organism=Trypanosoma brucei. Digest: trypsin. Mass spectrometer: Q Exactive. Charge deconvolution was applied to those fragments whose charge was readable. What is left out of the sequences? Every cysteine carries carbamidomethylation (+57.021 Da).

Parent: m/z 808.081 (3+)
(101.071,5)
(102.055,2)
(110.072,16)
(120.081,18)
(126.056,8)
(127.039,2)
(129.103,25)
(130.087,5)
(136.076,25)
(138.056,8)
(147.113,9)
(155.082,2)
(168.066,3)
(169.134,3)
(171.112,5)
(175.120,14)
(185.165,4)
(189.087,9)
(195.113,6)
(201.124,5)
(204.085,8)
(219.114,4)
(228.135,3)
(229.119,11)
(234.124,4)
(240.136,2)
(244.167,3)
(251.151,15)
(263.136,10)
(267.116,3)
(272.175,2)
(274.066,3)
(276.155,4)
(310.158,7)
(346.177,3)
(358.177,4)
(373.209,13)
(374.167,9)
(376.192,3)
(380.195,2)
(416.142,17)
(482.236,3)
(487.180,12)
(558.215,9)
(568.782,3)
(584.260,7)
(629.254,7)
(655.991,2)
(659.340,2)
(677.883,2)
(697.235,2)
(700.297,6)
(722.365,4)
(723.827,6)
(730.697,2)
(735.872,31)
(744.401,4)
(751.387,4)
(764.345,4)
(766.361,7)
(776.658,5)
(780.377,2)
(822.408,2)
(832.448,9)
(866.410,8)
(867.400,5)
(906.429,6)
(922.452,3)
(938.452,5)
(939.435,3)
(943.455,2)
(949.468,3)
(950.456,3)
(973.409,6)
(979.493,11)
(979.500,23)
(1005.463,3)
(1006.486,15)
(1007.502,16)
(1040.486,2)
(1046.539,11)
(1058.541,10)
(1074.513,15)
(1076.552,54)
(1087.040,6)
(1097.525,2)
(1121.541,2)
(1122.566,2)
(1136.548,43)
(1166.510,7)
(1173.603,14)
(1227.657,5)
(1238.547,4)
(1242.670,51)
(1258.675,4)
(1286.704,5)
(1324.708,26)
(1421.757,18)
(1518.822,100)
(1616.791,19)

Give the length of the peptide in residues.
22 residues long.

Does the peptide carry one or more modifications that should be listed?
No modifications to list.

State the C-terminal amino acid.
That is lysine (K).

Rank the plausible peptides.
LHTAGRDDLPPIPTTATYEPEK - high

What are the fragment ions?
- 147.11: y1 +K
- 276.16: y2 +E
- 373.21: y3 +P
- 766.36: y6 +TYE
- 938.45: y8 +TA
- 1136.55: y10 +PT
- 568.78: y10++
- 722.37: y13++ +PPI
- 251.15: b2 +LH
- 751.39: b7
- 376.19: b7++
- 866.41: b8 +D
- 979.49: b9 +L
- 1076.55: b10 +P
- 1173.60: b11 +P
- 1286.70: b12 +I
- 129.10: y1-H2O
- 130.09: y1-NH3
- 1058.54: b10-H2O
- 102.06: immonium E
- 110.07: immonium H
- 136.08: immonium Y

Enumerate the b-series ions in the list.
b2, b7, b8, b9, b10, b11 and b12.

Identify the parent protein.
pyruvate dehydrogenase (acetyl-transferring) (Tb10.389.0890, Q388X3), residues 25 to 46.

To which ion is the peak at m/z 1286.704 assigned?
The peak at m/z 1286.704 is the ion b12, which here means the first 12 residues (LHTAGRDDLPPI), charge 1+.

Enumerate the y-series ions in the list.
y1, y2, y3, y6, y8, y10 and y13.